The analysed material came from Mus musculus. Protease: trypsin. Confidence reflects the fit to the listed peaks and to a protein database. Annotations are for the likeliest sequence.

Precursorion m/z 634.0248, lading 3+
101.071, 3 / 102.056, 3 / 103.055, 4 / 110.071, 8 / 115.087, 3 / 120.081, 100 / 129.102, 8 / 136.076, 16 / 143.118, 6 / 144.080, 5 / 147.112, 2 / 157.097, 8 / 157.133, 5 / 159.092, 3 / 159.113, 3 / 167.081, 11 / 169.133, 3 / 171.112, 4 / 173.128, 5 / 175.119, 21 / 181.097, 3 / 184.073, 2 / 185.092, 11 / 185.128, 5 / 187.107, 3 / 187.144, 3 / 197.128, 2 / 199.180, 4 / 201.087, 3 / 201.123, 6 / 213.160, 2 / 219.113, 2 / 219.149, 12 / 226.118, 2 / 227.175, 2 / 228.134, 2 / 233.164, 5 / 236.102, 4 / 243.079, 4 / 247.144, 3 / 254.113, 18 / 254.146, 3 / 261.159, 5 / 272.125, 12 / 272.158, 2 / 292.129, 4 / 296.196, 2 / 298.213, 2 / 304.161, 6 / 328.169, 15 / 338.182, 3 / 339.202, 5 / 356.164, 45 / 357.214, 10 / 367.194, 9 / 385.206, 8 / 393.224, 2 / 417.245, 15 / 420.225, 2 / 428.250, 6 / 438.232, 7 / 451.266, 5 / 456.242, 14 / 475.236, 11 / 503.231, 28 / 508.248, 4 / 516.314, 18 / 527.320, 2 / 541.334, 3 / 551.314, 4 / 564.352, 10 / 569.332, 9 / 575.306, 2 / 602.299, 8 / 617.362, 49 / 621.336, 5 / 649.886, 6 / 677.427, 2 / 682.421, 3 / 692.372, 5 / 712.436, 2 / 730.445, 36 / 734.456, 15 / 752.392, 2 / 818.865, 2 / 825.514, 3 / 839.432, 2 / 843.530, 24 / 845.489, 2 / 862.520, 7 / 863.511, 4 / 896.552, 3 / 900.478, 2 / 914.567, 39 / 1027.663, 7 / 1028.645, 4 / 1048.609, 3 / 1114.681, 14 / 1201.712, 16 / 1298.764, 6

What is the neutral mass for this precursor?
Using (m/z − 1.00728) × 3, the mass is 1899.053 Da.

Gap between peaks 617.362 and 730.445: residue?
Between the peaks lies a gap of 113.083, matching leucine or isoleucine (L/I), for which the residue mass is 113.084.

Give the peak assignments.
y1 (175.119) | y2 (304.161) | y3 (417.245) | y4 (516.314) | y5 (617.362) | y6 (730.445) | y7 (843.530) | y8 (914.567) | y10 (1114.681) | y11 (1201.712) | y12 (1298.764) | y12++ (649.886) | b2 (243.079) | b3 (356.164) | b4 (503.231) | b5 (602.299) | y6-H2O (712.436) | y6-NH3++ (357.214) | y7-H2O (825.514) | y8-H2O (896.552) | a3 (328.169) | a4 (475.236) | int(PS-CO) (157.097) | int(IA-CO) (157.133) | int(PS-H2O) (167.081) | int(VP-CO) (169.133) | int(SI-CO) (173.128) | int(PS) (185.092) | int(IA) (185.128) | int(VP) (197.128) | int(LL-CO) (199.180) | int(SI) (201.123) | int(VL) (213.160) | int(FV-CO) (219.149) | int(LL) (227.175) | int(IF-CO) (233.164) | int(FV) (247.144) | int(PSS-H2O) (254.113) | int(IF) (261.159) | int(PSS) (272.125) | int(SIA) (272.158) | int(IAL) (298.213) | int(PSSI) (385.206) | int(PSSIA) (456.242) | int(PSSIAL) (569.332) | Imm-Q (101.071) | Imm-E (102.056) | Imm-F (120.081)

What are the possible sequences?
[Gln->pyro-Glu]-QMIFVPSSIALLTVLER, probability 0.99

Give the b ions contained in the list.
b2, b3, b4 and b5.

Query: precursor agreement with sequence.
Theoretical m/z 634.0253; mass error -0.7 ppm.